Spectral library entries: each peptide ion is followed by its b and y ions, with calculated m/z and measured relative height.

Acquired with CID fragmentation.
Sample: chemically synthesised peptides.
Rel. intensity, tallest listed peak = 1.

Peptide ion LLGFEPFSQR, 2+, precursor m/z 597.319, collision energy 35
(175.119 0.01) "y1"
(227.175 0.15) "b2"
(284.197 0.07) "b3"
(303.178 0.02) "y2"
(317.669 0.01) "y5++"
(382.190 0.01) "y6++"
(390.210 0.06) "y3"
(431.265 0.07) "b4"
(455.725 0.01) "y7++"
(484.235 0.11) "y8++"
(537.278 0.03) "y4"
(540.777 0.14) "y9++"
(560.308 0.33) "b5"
(634.331 1.00) "y5"
(763.373 0.47) "y6"
(804.429 0.03) "b7"
(891.461 0.01) "b8"
(910.442 0.11) "y7"
(967.463 0.90) "y8"
(1019.520 0.02) "b9"
(1080.547 0.01) "y9"

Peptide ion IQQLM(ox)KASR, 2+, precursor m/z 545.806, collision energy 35
(175.119 0.11) "y1"
(242.150 0.37) "b2"
(262.151 0.18) "y2"
(333.188 0.18) "y3"
(370.208 0.18) "b3"
(425.234 0.21) "y7++"
(458.750 0.05) "b8++"
(461.283 0.24) "y4"
(483.293 0.18) "b4"
(489.263 0.42) "y8++"
(608.318 0.24) "y5"
(630.328 0.08) "b5"
(721.403 0.42) "y6"
(758.423 0.05) "b6"
(829.460 0.11) "b7"
(849.461 1.00) "y7"
(916.492 0.16) "b8"

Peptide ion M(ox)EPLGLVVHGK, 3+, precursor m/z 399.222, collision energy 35
(171.100 0.01) "y3++"
(204.134 0.01) "y2"
(220.634 0.03) "y4++"
(270.169 0.09) "y5++"
(277.085 0.08) "b2"
(326.711 0.02) "y6++"
(341.193 0.07) "y3"
(355.221 0.07) "y7++"
(411.763 0.03) "y8++"
(440.262 0.20) "y4"
(460.290 1.00) "y9++"
(496.765 0.02) "b9++"
(525.276 0.04) "b10++"
(539.330 0.12) "y5"
(544.244 0.09) "b5"
(657.328 0.12) "b6"
(709.436 0.04) "y7"
(756.396 0.03) "b7"

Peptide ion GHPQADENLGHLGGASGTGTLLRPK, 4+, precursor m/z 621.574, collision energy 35
(195.088 0.05) "b2"
(400.267 0.01) "y3"
(481.720 0.01) "b9++"
(507.955 0.01) "y16+++"
(513.351 0.04) "y4"
(514.575 0.02) "b16+++"
(579.336 0.03) "y12++"
(583.664 0.01) "y18+++"
(606.263 0.02) "b6"
(607.846 0.07) "y13++"
(635.302 0.02) "b12++"
(664.388 0.02) "y14++"
(665.020 0.03) "y20+++"
(688.699 0.01) "y21+++"
(727.482 0.02) "y6"
(732.918 0.01) "y15++"
(747.377 0.03) "b23+++"
(761.428 0.03) "y16++"
(763.736 1.00) "y23+++"
(784.504 0.02) "y7"
(799.869 0.02) "b17++"
(850.393 0.01) "b18++"
(997.027 0.01) "y20++"
(1032.545 0.04) "y21++"